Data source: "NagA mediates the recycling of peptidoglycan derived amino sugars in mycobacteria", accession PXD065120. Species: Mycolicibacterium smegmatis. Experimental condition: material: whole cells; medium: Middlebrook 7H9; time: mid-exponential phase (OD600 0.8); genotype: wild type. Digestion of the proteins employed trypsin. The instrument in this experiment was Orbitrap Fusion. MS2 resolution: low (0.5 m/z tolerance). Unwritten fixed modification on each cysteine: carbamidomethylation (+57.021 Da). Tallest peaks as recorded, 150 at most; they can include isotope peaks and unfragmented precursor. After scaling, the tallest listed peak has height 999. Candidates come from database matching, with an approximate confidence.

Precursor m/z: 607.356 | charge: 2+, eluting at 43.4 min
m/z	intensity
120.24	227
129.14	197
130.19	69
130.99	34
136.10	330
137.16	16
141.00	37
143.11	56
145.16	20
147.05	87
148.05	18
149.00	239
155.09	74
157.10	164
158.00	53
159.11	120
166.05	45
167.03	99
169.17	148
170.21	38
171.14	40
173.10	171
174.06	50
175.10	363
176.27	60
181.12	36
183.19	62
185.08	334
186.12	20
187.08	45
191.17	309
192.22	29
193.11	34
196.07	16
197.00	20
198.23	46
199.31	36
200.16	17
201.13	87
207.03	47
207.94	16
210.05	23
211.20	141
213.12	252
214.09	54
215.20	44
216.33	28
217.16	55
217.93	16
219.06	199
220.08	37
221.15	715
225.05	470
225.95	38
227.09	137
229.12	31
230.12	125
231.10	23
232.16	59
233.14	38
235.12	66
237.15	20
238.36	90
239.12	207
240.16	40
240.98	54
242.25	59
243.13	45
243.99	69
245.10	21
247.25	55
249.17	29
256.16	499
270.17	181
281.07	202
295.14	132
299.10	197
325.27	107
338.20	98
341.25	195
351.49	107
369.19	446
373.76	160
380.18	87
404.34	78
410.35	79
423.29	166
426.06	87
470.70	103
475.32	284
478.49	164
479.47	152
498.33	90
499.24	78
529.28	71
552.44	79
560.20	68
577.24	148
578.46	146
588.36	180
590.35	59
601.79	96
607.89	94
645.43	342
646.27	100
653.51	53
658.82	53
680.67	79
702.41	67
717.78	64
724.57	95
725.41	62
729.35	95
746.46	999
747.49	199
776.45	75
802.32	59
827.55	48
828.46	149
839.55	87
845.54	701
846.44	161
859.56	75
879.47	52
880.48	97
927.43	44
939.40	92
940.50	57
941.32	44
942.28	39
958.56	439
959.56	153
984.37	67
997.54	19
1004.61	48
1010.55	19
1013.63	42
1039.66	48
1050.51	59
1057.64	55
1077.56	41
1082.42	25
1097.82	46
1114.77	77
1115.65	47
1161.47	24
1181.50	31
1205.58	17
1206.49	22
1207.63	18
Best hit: VGVLVTGIHYR
Assignment confidence: very strong
Chemical formula: C56H92N16O14
Calculated monoisotopic mass: 1212.6979 Da
Matched intensity: 38%
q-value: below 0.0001
Neutral mass: 1212.697 Da
Order not shown by the fragments: V1-G2
Peak identities: 175.10 y1; 338.20 y2; 475.32 y3; 588.36 y4; 645.43 y5; 746.46 y6; 373.76 y6^2+; 845.54 y7; 423.29 y7^2+; 958.56 y8; 1057.64 y9; 157.10 b2; 256.16 b3; 369.19 b4; 827.55 y7-H2O; 828.46 y7-NH3; 129.14 a2; 341.25 a4; 136.10 imm(Y); 646.27 y5 13C; 747.49 y6 13C; 846.44 y7 13C; 959.56 y8 13C